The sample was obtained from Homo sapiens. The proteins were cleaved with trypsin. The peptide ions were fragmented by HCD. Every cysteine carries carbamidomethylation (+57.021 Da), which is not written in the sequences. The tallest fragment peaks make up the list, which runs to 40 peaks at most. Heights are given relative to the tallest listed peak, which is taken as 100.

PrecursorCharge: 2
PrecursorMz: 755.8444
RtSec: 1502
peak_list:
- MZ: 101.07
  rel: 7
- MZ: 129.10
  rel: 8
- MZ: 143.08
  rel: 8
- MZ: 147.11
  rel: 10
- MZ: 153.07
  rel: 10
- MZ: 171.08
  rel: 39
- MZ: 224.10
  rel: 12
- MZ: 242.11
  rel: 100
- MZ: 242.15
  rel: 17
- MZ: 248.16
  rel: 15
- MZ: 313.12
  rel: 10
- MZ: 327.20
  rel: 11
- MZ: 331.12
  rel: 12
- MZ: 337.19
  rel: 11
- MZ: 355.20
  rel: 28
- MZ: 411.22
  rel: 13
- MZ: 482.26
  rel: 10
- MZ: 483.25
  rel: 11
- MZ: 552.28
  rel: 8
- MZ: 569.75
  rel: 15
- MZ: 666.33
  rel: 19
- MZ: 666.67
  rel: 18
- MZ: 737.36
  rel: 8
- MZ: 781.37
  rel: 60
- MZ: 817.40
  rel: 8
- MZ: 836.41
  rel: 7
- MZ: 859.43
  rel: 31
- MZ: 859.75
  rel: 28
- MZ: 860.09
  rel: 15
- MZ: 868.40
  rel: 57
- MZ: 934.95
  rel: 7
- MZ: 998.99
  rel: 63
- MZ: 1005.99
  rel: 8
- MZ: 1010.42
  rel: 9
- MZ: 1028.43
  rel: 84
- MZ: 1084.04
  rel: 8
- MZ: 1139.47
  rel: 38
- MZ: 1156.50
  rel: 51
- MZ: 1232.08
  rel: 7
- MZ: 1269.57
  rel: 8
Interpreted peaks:
ion	m/z
y1	147.11
y2	248.16
y3	411.22
y4	482.26
y7	781.37
y8	868.40
y9	1028.43
y10	1156.50
y11	1269.57
b2	171.08
b3	242.11
b4	355.20
b5	483.25
y1-H2O	129.10
y9-H2O	1010.42
y10-NH3	1139.47
y10-H2O++	569.75
b2-H2O	153.07
b3-H2O	224.10
b4-H2O	337.19
a2	143.08
a4	327.20
int. LQ	242.15
Imm-Q	101.07
Call: [Acetyl]-AGALQCSPSDAYTK [0.99]
Modifications: acetylation on the N-terminus; Chemical formula: C63H99N17O24S; Theoretical neutral mass: 1509.6770 Da; Precursor error: -1.8 ppm; Explained intensity: 71%; Cleavages seen: 10 of 13; Observed mass: 1509.674 Da